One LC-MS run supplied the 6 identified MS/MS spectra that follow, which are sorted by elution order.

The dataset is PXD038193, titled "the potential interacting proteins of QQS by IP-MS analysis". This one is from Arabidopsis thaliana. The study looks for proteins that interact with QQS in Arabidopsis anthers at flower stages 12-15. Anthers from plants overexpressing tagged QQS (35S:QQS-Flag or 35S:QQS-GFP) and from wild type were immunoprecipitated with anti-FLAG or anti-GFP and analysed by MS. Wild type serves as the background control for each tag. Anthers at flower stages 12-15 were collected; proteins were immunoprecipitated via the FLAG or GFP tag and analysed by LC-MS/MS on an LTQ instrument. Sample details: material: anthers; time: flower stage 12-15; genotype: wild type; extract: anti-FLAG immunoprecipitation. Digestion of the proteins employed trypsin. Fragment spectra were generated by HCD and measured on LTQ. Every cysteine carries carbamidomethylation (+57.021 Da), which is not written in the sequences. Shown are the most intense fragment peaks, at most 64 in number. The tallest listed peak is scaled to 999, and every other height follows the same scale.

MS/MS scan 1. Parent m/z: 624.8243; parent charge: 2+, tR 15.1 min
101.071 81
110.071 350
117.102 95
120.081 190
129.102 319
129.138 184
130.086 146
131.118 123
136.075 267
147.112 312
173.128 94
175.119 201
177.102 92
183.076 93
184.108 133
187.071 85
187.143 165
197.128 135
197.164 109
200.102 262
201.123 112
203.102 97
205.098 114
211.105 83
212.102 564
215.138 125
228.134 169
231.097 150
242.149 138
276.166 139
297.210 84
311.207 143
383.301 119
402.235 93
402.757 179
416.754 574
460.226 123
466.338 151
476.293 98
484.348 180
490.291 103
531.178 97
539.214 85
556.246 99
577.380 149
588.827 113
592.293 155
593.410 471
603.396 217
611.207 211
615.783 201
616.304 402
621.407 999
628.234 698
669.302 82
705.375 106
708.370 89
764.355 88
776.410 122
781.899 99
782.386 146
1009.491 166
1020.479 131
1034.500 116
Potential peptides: {"LTEEALSETQK": "fairly high"}
Error: +7.6 ppm
Intensity explained: 18%
Bond coverage: 5 of 10
Residues whose order the peaks leave open: L1-T2, S7-Q10
Annotation:
m/z 101.071: immonium Q
m/z 129.102: y1-H2O
m/z 130.086: y1-NH3
m/z 147.112: y1
m/z 187.143: a2
m/z 197.128: b2-H2O
m/z 215.138: b2
m/z 592.293: y5
m/z 616.304: precursor-NH3++
m/z 705.375: y6
m/z 776.410: y7
m/z 1034.500: y9

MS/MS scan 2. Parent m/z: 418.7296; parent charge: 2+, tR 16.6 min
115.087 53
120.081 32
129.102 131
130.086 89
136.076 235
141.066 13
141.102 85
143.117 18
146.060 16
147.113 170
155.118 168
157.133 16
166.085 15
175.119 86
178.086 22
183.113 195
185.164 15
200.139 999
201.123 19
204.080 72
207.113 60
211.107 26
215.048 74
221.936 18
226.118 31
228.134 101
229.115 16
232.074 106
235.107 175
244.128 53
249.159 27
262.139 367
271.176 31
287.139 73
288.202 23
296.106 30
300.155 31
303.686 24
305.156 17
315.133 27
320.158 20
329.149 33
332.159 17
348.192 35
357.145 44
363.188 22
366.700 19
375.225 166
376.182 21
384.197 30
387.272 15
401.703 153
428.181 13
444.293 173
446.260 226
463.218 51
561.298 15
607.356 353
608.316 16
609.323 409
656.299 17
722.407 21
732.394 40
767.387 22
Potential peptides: {"NIYAIDK": "high"}
Error: +0.8 ppm
Intensity explained: 59%
Bond coverage: 6 of 6
Residues whose order the peaks leave open: none
Annotation:
m/z 129.102: y1-H2O
m/z 130.086: y1-NH3
m/z 136.076: immonium Y
m/z 147.113: y1
m/z 200.139: a2
m/z 207.113: int(YA-CO)
m/z 211.107: b2-NH3
m/z 228.134: b2
m/z 235.107: int(YA)
m/z 244.128: y2-H2O
m/z 262.139: y2
m/z 300.155: int(AID)
m/z 348.192: int(IYA)
m/z 375.225: y3
m/z 446.260: y4
m/z 463.218: int(YAID)
m/z 609.323: y5
m/z 722.407: y6

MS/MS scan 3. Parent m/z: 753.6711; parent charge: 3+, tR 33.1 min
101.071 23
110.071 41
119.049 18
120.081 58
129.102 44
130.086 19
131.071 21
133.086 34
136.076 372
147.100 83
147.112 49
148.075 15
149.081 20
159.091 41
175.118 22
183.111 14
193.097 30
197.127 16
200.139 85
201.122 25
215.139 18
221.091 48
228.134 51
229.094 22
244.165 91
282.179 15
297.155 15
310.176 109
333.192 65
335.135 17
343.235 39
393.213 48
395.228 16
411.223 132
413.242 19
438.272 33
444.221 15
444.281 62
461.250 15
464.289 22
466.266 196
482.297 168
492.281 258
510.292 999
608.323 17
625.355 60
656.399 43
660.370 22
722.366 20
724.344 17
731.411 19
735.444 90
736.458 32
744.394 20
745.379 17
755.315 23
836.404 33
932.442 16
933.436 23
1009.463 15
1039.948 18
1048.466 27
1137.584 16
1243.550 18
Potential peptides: {"YGNNNSYGHDTSLNNFQWK": "high"}
Error: +6.1 ppm
Intensity explained: 24%
Bond coverage: 10 of 18
Residues whose order the peaks leave open: N4-D10, T11-L13
Annotation:
m/z 101.071: immonium Q
m/z 110.071: immonium H
m/z 120.081: immonium F
m/z 129.102: y1-H2O
m/z 130.086: y1-NH3
m/z 136.076: immonium Y
m/z 147.112: y1
m/z 159.091: immonium W
m/z 193.097: a2
m/z 221.091: b2
m/z 333.192: y2
m/z 335.135: b3
m/z 444.221: y3-NH3
m/z 461.250: y3
m/z 608.323: y4
m/z 722.366: y5
m/z 836.404: y6
m/z 1039.948: y18-NH3++
m/z 1048.466: y18++
m/z 1137.584: y9

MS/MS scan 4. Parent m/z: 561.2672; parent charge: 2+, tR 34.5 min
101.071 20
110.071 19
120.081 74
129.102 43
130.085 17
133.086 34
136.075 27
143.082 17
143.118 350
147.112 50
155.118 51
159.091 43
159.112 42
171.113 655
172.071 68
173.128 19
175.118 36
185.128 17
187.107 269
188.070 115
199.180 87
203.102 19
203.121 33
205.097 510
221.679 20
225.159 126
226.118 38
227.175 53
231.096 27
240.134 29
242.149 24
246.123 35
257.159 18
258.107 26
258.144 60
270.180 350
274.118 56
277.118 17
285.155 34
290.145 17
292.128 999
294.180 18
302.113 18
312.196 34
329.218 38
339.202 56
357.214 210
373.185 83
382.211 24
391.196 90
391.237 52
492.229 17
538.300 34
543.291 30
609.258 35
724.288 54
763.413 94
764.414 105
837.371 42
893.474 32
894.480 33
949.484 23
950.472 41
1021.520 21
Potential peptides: {"GNILDGFDDR": "fairly high"}
Error: +4.4 ppm
Intensity explained: 7%
Bond coverage: 6 of 9
Residues whose order the peaks leave open: G1-N2, G6-D8
Annotation:
m/z 120.081: immonium F
m/z 172.071: b2
m/z 175.118: y1
m/z 257.159: a3
m/z 285.155: b3
m/z 290.145: y2
m/z 609.258: y5
m/z 724.288: y6
m/z 837.371: y7

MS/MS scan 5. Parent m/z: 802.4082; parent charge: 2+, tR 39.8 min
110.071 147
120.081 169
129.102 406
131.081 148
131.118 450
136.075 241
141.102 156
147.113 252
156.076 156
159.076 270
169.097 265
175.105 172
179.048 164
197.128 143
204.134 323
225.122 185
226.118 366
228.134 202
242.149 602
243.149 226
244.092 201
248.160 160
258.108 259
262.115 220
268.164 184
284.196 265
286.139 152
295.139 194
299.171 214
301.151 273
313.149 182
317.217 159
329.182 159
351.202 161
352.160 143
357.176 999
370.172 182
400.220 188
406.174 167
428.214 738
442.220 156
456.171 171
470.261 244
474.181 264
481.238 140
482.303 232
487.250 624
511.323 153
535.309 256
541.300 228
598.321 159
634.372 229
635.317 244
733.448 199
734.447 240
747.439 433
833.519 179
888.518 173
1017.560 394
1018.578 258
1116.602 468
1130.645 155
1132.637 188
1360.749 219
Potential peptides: {"SAEDAIESLNGTVIGK": "fairly high"}
Error: -5.1 ppm
Intensity explained: 17%
Bond coverage: 7 of 15
Residues whose order the peaks leave open: S1-A2, E3-A5, S8-V13
Annotation:
m/z 129.102: y1-H2O
m/z 131.081: a2
m/z 147.113: y1
m/z 159.076: b2
m/z 204.134: y2
m/z 317.217: y3
m/z 456.171: b5-H2O
m/z 474.181: b5
m/z 888.518: y9
m/z 1017.560: y10
m/z 1130.645: y11

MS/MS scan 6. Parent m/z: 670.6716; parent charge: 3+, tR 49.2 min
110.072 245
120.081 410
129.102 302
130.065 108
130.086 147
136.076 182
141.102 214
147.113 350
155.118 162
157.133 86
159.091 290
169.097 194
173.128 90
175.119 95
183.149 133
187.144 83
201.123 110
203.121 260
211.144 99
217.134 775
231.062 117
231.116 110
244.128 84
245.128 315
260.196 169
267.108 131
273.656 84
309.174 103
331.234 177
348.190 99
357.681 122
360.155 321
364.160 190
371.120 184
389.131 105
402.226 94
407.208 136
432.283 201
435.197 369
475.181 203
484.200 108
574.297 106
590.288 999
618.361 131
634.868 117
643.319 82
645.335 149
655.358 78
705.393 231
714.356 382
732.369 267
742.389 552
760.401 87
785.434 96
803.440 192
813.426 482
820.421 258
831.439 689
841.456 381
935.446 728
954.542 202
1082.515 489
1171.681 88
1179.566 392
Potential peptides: {"APEHPISVPFDDSWTALK": "high"}
Error: +1.8 ppm
Intensity explained: 75%
Bond coverage: 14 of 17
Residues whose order the peaks leave open: A1-P2, E3-H4, P5-I6
Annotation:
m/z 110.072: immonium H
m/z 120.081: immonium F
m/z 129.102: y1-H2O
m/z 130.086: y1-NH3
m/z 141.102: a2
m/z 147.113: y1
m/z 159.091: immonium W
m/z 169.097: b2
m/z 173.128: int(IS-CO)
m/z 183.149: int(PI-CO)
m/z 201.123: int(IS)
m/z 211.144: int(PI)
m/z 217.134: int(PF-CO)
m/z 231.062: int(DD)
m/z 245.128: int(PF)
m/z 260.196: y2
m/z 267.108: int(EH)
m/z 331.234: y3
m/z 357.681: b7-H2O++
m/z 360.155: int(PFD)
m/z 364.160: int(PEH)
m/z 432.283: y4
m/z 435.197: b4
m/z 475.181: int(PFDD)
m/z 574.297: int(PEHPI)
m/z 590.288: y10++
m/z 618.361: y5
m/z 645.335: b6
m/z 705.393: y6
m/z 714.356: b7-H2O
m/z 732.369: b7
m/z 803.440: a8
m/z 813.426: b8-H2O
m/z 820.421: y7
m/z 831.439: b8
m/z 935.446: y8
m/z 1082.515: y9
m/z 1179.566: y10